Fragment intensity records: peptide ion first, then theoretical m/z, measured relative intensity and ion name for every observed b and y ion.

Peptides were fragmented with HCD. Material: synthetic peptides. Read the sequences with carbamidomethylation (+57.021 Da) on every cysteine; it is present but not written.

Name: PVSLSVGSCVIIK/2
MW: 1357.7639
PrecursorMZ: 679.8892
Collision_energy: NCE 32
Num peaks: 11
147.113 744 y1
197.128 817 b2
260.197 330 y2
284.160 788 b3
373.281 215 y3
776.433 757 y7
875.502 377 y8
962.534 829 y9
986.498 172 b10
1075.618 220 y10
1162.650 999 y11

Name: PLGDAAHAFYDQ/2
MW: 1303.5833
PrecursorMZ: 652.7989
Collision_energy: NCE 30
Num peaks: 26
147.076 199 y1
211.144 531 b2
262.103 125 y2
268.166 102 b3
331.666 251 b7++
367.185 572 b8++
383.193 205 b4
425.167 86 y3
440.719 490 b9++
454.230 46 b5
522.251 106 b10++
525.267 105 b6
572.235 25 y4
579.764 999 b11++
643.272 17 y5
662.326 275 b7
733.363 334 b8
780.331 94 y6
851.368 40 y7
880.431 340 b9
922.405 64 y8
1037.432 31 y9
1043.495 152 b10
1094.454 442 y10
1158.521 205 b11
1207.538 221 y11

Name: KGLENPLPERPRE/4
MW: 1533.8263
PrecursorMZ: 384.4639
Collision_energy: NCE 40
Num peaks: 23
148.060 27 y1
186.124 22 b2
201.111 3 y3++
261.808 9 y6+++
271.650 4 b5++
279.161 108 y4++
299.208 98 b3
304.162 11 y2
320.177 6 b6++
331.854 6 y8+++
343.683 43 y5++
392.209 999 y6++
401.214 134 y3
428.250 95 b4
448.751 104 y7++
497.277 234 y8++
542.293 263 b5
554.299 6 y9++
557.315 17 y4
639.346 22 b6
686.358 6 y5
783.411 29 y6
896.495 3 y7

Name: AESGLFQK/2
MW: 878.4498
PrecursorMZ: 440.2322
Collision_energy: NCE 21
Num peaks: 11
147.113 95 y1
201.087 463 b2
275.171 23 y2
288.119 46 b3
340.192 39 y6++
404.714 23 y7++
422.240 95 y3
458.225 25 b5
592.345 112 y5
679.377 999 y6
808.420 51 y7